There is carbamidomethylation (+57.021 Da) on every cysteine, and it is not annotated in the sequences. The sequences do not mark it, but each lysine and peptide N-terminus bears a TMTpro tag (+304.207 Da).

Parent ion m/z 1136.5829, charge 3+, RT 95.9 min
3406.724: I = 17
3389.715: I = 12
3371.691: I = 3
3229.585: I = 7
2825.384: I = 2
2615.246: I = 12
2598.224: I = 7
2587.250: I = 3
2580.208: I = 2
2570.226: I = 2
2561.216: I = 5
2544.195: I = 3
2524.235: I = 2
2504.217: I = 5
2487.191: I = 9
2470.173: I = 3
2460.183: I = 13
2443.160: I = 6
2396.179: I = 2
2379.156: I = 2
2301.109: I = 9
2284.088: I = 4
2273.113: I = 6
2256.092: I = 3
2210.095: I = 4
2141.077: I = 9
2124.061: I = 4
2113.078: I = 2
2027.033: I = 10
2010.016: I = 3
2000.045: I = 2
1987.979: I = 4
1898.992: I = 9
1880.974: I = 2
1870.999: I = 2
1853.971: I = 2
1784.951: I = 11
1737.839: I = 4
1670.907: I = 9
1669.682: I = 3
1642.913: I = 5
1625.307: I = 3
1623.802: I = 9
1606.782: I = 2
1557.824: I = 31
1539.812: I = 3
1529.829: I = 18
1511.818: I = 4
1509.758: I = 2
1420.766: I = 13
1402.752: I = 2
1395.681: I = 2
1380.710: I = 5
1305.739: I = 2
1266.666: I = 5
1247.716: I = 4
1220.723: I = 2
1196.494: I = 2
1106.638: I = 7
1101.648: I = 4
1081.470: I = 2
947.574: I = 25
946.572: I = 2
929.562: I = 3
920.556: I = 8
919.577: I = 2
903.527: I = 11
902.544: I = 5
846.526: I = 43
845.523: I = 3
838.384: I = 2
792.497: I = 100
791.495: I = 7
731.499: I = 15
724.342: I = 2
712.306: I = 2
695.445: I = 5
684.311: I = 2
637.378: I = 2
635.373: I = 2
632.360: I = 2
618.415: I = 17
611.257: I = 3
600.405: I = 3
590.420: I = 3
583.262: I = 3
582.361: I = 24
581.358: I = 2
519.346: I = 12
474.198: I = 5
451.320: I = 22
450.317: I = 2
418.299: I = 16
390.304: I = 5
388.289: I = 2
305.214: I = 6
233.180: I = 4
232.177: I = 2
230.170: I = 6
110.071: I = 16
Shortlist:
1. LTVIDTPGFGDHINNENCWQPIMK, 0.99
PTMs: only the fixed ones | Elemental formula: C139[13C]14H237N35[15N]4O44S2 | Calculated mass: 3406.7299 Da | Mass error: -0.9 ppm | Intensity explained: 71% | Bonds covered: 21 of 23 | Neutral mass: 3406.727 Da
Interpreted peaks:
* 110.071 = imm. H
* 305.214 = cleaved tag
* 390.304 = a1
* 418.299 = b1
* 451.320 = y1
* 474.198 = internal-PGFGD
* 519.346 = b2
* 582.361 = y2
* 590.420 = a3
* 600.405 = b3-H2O
* 611.257 = internal-PGFGDH
* 618.415 = b3
* 695.445 = y3
* 731.499 = b4
* 792.497 = y4
* 846.526 = b5
* 903.527 = y5-NH3
* 919.577 = a6
* 920.556 = y5
* 929.562 = b6-H2O
* 947.574 = b6
* 1101.648 = b8
* 1106.638 = y6
* 1266.666 = y7
* 1305.739 = b10
* 1380.710 = y8
* 1395.681 = y21²⁺
* 1402.752 = b11-H2O
* 1420.766 = b11
* 1509.758 = y9
* 1529.829 = a12
* 1539.812 = b12-H2O
* 1557.824 = b12
* 1606.782 = y10-NH3
* 1623.802 = y10
* 1642.913 = a13
* 1670.907 = b13
* 1737.839 = y11
* 1784.951 = b14
* 1870.999 = a15
* 1880.974 = b15-H2O
* 1898.992 = b15
* 1987.979 = y13
* 2010.016 = b16-H2O
* 2124.061 = b17-H2O
* 2284.088 = b18-H2O
* 2443.160 = y18-H2O
* 2470.173 = b19-H2O
* 2544.195 = y19-H2O
* 2598.224 = b20-H2O

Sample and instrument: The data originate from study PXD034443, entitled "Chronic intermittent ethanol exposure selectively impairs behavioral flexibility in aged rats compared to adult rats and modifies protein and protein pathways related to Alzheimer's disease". The sample was taken from Rattus norvegicus. Sample details: material: hippocampus; time: young adult (8 weeks old at start); tmt mix: ethanol gavage and water gavage rats; fraction: 6. Enzyme used for proteolysis: trypsin. Note that the instrument was Q Exactive HF.